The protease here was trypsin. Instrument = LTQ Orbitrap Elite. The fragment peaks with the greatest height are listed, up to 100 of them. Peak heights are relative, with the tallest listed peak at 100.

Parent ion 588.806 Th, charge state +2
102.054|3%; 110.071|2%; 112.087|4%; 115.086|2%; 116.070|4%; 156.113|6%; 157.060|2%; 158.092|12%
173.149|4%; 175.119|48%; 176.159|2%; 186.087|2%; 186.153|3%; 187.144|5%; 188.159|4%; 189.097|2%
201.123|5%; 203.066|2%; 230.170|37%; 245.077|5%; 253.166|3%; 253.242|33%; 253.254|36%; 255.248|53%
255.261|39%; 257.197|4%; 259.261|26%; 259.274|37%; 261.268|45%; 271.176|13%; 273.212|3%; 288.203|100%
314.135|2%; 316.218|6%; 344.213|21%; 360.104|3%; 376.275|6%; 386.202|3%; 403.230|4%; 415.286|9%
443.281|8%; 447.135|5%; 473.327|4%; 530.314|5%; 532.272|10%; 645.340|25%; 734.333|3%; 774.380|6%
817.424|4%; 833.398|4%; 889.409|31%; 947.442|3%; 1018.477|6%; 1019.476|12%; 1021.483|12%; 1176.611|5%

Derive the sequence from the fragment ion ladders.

Precursor record: m/z 588.806 | charge 2+ | neutral mass 1175.597 Da.

y-ion ladder, read starting at the C-terminus, from H2O plus a proton (19.018):
y1 175.119: +156.101 = R
y2 288.203: +113.084 = L/I
y3 403.230: +115.027 = D
y4 532.272: +129.042 = E
y6 734.333: +202.061 = possibly A + M, or D + S (order not shown)
y7 833.398: +99.065 = V
MH+ minus the last y ion: 343.21 = N with the terminal +229.16

The b-ion series, read from the N-terminus, with a start of 1.007 (one proton):
b1 344.213: +343.206 = N with the terminal +229.16
b2 443.281: +99.068 = V
b3 530.314: +87.033 = S
b4 645.340: +115.026 = D
b5 774.380: +129.040 = E
b6 889.409: +115.029 = D
Delta mass, final b ion to full peptide (MH+ minus water): 269.19 = possibly L/I + R (order not shown)

This spectrum was matched to (tmt)-NVSDEDLR, which has a computed mass of 1175.599 Da. These steps cannot tell L from I.

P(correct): 99%
Peak assignments: 102.05 -> immonium E | 112.09 -> immonium R-NH3 | 158.09 -> y1-NH3 | 175.12 -> y1 | 203.07 -> int(SD) | 230.17 -> intact tag | 245.08 -> int(DE) | 271.18 -> y2-NH3 | 288.20 -> y2 | 316.22 -> a1 | 344.21 -> b1 | 360.10 -> int(DED) | 386.20 -> y3-NH3 | 403.23 -> y3 | 415.29 -> a2 | 443.28 -> b2 | 447.14 -> int(SDED) | 530.31 -> b3 | 532.27 -> y4 | 645.34 -> b4 | 734.33 -> y6 | 774.38 -> b5 | 833.40 -> y7 | 889.41 -> b6 | 1176.61 -> parent